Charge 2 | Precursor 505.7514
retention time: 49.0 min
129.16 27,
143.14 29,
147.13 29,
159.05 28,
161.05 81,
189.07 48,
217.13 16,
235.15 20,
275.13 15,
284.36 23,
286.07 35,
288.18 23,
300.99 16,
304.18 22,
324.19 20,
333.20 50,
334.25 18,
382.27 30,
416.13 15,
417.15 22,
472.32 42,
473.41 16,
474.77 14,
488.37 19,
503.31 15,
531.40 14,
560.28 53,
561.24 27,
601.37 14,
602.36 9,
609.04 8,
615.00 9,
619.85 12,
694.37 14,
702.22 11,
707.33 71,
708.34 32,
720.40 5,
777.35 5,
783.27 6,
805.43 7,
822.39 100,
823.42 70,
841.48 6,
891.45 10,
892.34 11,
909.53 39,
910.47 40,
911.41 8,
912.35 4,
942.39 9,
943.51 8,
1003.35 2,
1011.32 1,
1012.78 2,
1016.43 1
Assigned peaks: 147.13 y1 +K | 333.20 y2 +W | 503.31 y4 +GL | 560.28 y5 +G | 707.33 y6 +F | 822.39 y7 +D | 909.53 y8 +S | 189.07 b2 +TS | 304.18 b3 +D | 129.16 y1-18 | 805.43 y7-17 | 891.45 y8-18 | 286.07 b3-18 | 161.05 a2 | 159.05 imm W | 708.34 y6 isotope
Candidate: TSDFGGLWK
Assignment confidence: 0.99
Elemental formula: C47H67N11O14
Theoretical neutral mass: 1009.4869 Da
Matched intensity: 51%
Bond coverage: 7 of 8
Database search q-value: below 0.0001
Protein: Dimethylaniline monooxygenase [N-oxide-forming] 4 (Fmo4, Q8VHG0)
Protein positions: 34-42
Organism: Mus musculus
Measured neutral mass: 1009.488 Da
Residues the ladder does not order: G6-L7

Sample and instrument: organism=Mus musculus. Conditions of this sample: strain: C57BL/6; material: jejunum enterocytes. Proteins were cut into peptides with trypsin. Precursor fragmentation: HCD. MS2 resolution: low (0.5 m/z tolerance).